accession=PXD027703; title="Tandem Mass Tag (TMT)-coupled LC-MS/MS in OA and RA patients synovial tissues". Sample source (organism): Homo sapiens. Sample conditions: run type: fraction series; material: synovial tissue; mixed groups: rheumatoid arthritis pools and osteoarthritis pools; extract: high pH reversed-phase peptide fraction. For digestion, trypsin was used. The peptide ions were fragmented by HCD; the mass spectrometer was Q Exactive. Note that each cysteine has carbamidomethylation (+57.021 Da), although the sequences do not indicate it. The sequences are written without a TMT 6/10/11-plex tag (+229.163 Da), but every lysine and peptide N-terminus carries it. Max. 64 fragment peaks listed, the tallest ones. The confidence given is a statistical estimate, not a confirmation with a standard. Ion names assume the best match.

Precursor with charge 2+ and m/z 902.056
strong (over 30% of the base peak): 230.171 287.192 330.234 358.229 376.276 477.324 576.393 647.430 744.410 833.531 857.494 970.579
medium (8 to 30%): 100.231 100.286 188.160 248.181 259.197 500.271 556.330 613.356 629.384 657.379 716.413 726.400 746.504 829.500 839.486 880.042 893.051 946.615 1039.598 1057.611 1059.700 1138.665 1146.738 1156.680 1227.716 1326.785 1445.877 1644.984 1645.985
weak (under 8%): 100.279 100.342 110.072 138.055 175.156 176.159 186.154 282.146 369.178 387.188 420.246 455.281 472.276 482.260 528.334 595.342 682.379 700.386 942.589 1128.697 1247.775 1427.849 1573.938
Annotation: 230.171 (whole tag); 259.197 (a1); 287.192 (b1); 330.234 (a2); 358.229 (b2); 376.276 (y1); 387.188 (internal-PTTS); 455.281 (b3); 477.324 (y2); 500.271 (internal-PTTSL); 528.334 (a4); 556.330 (b4); 576.393 (y3); 613.356 (internal-PTTSLI); 629.384 (a5); 647.430 (y4); 657.379 (b5); 716.413 (a6); 726.400 (b6-H2O); 744.410 (b6); 746.504 (y5); 829.500 (a7); 833.531 (y6); 839.486 (b7-H2O); 857.494 (b7); 893.051 (parent-H2O^2); 942.589 (a8); 946.615 (y7); 970.579 (b8); 1039.598 (b9-H2O); 1057.611 (b9); 1059.700 (y8); 1138.665 (b10-H2O); 1146.738 (y9); 1156.680 (b10); 1227.716 (b11); 1247.775 (y10); 1326.785 (b12); 1445.877 (y12)
Potential peptides: {"GAPTTSLISVAVTK": "99%"}
Share of listed intensity explained: 86%
Residues whose order the peaks leave open: none